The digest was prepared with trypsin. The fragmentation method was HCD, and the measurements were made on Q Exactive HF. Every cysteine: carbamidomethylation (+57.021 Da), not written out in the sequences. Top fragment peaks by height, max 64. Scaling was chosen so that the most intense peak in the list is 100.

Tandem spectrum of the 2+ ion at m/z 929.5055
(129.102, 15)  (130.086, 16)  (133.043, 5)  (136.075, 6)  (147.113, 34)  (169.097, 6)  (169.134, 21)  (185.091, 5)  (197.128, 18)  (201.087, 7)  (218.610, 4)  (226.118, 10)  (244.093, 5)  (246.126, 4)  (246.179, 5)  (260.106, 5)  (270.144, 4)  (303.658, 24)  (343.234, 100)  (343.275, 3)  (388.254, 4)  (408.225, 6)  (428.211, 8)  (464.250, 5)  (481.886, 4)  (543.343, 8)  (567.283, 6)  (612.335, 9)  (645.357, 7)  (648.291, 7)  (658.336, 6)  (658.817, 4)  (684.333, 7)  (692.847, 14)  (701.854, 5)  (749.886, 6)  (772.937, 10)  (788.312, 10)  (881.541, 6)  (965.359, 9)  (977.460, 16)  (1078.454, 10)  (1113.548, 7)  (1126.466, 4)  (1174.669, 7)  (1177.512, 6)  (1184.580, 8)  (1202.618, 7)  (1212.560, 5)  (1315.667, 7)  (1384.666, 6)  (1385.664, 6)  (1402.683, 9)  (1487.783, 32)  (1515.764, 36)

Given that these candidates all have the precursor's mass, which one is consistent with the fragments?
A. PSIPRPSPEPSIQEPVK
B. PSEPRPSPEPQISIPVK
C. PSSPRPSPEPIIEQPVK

Answer B: PSEPRPSPEPQISIPVK.

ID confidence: 99%
Interpreted peaks: y3+ (343.234), b14+ (1515.764), y1+ (147.113), a14+ (1487.783), internal PV-CO (169.134), internal PV (197.128), y1-NH3+ (130.086), b9+ (977.460), y1-H2O+ (129.102), b13-H2O++ (692.847), y14++ (772.937), internal PQ (226.118), b13+ (1402.683), b11-H2O+ (1184.580), y5+ (543.343), b12+ (1315.667), y8+ (881.541), b13-NH3+ (1385.664), b12++ (658.336), b5+ (567.283), b13-H2O+ (1384.666), b14-NH3++ (749.886), b13++ (701.854), b2+ (185.091), y2+ (246.179)